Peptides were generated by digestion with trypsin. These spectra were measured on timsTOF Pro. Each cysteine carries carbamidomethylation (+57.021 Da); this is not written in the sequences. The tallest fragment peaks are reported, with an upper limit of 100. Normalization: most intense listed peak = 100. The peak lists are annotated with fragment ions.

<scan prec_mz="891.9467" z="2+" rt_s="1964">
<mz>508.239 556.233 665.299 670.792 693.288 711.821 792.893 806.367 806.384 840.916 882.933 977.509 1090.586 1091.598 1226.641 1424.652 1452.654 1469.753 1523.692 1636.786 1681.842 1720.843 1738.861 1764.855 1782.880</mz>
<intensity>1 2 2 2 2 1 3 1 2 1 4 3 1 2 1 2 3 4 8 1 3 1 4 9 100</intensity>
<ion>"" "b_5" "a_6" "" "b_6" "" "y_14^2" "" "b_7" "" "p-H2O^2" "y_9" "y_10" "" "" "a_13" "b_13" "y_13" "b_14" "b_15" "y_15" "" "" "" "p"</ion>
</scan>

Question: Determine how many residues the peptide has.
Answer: 16 residues in total.

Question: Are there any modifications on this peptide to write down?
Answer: Nope.

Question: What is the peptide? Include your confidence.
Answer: TPDNQHLSTACNIAIK
Estimated confidence: 99%